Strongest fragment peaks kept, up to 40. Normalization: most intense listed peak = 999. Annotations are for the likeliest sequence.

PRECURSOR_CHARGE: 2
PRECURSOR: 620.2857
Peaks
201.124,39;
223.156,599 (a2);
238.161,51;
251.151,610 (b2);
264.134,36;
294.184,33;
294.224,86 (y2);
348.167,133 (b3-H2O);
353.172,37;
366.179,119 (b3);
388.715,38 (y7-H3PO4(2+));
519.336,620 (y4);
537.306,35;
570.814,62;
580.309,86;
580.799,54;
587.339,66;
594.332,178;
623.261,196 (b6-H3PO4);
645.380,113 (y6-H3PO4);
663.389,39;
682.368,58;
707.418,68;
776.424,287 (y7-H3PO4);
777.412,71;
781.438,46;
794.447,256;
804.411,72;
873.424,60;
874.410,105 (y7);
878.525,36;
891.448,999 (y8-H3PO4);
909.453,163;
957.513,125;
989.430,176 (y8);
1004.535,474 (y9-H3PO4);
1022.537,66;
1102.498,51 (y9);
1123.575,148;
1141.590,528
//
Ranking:
1. HLDMGS(ph)PQLR(+6) - almost certain
Mods: phosphorylation on S6 and a heavy SILAC label on R10 | Theoretical neutral mass: 1238.5574 Da | Precursor mass error: -0.5 ppm | Matched intensity: 66% | Protein's organism: Homo sapiens | Neutral mass: 1238.557 Da | Order not fixed by the main ion series: M4-S6, P7-Q8, L9-R10

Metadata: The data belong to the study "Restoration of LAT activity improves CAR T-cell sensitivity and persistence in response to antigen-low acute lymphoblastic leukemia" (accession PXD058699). The material is from Homo sapiens. The sample was digested using trypsin. Run on Q Exactive HF-X. Processing: isotope clusters collapsed and converted to charge 1; other peaks left as measured.